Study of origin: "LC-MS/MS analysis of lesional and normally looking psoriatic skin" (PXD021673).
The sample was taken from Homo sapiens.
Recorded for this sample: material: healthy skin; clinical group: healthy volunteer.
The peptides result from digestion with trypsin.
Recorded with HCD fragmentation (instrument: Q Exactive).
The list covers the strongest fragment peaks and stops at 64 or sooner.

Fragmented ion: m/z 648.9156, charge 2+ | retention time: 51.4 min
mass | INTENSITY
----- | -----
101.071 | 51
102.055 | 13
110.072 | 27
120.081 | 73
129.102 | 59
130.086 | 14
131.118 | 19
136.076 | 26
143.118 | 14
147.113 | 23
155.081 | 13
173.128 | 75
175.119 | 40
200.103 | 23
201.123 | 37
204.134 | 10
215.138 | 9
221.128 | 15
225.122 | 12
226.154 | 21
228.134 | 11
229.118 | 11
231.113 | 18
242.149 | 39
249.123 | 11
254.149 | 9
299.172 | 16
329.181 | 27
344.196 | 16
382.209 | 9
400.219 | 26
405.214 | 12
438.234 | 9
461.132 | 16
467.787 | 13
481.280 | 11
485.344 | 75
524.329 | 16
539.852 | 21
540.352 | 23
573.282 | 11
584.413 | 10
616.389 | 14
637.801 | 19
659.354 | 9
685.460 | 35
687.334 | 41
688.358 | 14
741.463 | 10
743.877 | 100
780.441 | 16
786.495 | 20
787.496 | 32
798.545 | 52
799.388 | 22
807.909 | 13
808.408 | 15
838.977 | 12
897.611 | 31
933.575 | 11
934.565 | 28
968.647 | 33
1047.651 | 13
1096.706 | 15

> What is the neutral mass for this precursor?
Multiplying (m/z − 1.00728) by 2 gives a neutral mass of 1295.817 Da.

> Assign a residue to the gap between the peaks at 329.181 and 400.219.
Observed difference: 71.038. Matching residue: alanine (A). Residue mass: 71.037.

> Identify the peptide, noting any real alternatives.
#1 TVQAVLTVPKLK (99%)

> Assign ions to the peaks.
ion	m/z
Imm-Q	101.071
y1-H2O	129.102
y1-NH3	130.086
y1	147.113
a2	173.128
b2	201.123
int VQA	299.172
b3	329.181
b4-H2O	382.209
b4	400.219
b5-H2O	481.280
y4	485.344
y10-H2O++	539.852
y10-H2O++ isotope	540.352
y5	584.413
y6	685.460
y7	798.545
y8	897.611
y9	968.647
y10	1096.706

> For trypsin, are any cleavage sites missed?
1 found, after K10.

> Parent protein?
Pigment epithelium-derived factor (SERPINF1, P36955), residues 307 to 318.

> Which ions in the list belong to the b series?
b2, b3 and b4.